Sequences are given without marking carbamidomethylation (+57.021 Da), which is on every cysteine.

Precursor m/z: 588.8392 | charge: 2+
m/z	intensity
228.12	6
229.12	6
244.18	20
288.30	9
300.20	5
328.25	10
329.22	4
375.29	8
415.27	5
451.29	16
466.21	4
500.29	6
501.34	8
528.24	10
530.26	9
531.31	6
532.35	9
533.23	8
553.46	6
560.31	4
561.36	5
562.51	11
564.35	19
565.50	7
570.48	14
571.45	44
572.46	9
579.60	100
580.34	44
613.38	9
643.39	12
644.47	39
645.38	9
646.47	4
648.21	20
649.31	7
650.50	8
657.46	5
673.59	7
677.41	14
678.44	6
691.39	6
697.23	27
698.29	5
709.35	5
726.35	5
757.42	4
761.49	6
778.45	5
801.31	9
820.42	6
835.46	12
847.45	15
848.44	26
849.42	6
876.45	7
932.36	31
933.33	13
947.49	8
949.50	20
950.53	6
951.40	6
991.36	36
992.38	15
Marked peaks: b2 (228.12), y2 (288.30), y3 (451.29), b5 (500.29), y9^2 (532.35), y4 (564.35), y4 isotope (565.50), precursor-H2O^2 (579.60), b6 (613.38), y5 (677.41), y5 isotope (678.44), b7-NH3 (709.35), b7 (726.35), y6-NH3 (761.49), y6 (778.45), y7 (835.46), y8 (949.50), y8 isotope (950.53)
Proposed peptides:
1. LNNGTILYLR | almost certain, 99%
Mods: none | Elemental formula: C53H89N15O15 | Precursor mass error: -2.0 ppm | Share of listed intensity explained: 31% | Backbone bonds with an ion: 8 of 9

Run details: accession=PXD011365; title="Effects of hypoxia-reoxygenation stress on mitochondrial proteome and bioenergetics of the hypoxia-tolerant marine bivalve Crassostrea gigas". Species of origin: Magallana gigas. Conditions of this sample: material: gill mitochondria; extract: phosphoprotein-enriched mitochondrial proteins. Proteolysis: trypsin. Low-resolution MS/MS; allow 0.5 m/z on fragment masses.